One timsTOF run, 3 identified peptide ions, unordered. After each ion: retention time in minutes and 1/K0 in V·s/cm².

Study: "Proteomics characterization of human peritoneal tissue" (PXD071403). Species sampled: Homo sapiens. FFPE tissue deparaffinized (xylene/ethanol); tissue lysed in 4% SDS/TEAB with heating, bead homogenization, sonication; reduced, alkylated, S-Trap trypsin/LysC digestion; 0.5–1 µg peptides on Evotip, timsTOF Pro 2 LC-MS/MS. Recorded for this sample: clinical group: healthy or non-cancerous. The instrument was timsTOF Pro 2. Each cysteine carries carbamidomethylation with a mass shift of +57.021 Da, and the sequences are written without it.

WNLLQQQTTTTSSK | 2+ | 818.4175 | 21.2 min | 1.026
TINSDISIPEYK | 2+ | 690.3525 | 21.9 min | 0.927
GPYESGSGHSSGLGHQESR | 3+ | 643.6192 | 5.8 min | 0.857